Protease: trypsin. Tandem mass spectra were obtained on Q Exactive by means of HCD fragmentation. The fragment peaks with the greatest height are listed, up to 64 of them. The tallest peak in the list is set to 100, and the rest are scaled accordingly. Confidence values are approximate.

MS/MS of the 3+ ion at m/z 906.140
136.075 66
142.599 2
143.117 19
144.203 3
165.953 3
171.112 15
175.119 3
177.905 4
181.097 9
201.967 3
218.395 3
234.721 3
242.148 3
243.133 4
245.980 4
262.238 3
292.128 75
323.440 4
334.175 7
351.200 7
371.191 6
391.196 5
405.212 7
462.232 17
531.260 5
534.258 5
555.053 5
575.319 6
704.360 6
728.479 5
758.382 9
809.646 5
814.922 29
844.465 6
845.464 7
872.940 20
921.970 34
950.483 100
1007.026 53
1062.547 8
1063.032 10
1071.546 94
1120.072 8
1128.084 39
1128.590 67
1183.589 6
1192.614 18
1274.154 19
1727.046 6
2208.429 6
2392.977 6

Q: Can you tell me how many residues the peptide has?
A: A total of 25 residues.

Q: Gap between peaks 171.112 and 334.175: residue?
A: Taking the difference yields 163.063, in agreement with tyrosine (Y), residue mass 163.063.

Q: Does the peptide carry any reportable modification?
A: No, there is none to report.

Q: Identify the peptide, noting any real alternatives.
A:
  AVYQIEIGVDITNANRDTVLANGNR | near certain

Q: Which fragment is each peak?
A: 175.12 = y1 +R, 531.26 = y5, 844.47 = y8 +TVL, 758.38 = y14²⁺, 814.92 = y15²⁺ +I, 921.97 = y17²⁺ +VD, 950.48 = y18²⁺ +G, 1007.03 = y19²⁺ +I, 1071.55 = y20²⁺ +E, 1128.08 = y21²⁺ +I, 171.11 = b2 +AV, 334.18 = b3 +Y, 462.23 = b4 +Q, 575.32 = b5 +I, 704.36 = b6 +E, 1062.55 = y20-H2O²⁺, 1063.03 = y20-NH3²⁺, 143.12 = a2, 242.15 = internal QI, 243.13 = internal IE, 292.13 = internal YQ, 371.19 = internal QIE, 391.20 = internal VYQ, 405.21 = internal YQI, 534.26 = internal YQIE, 136.08 = Imm-Y, 1128.59 = y21²⁺ M+1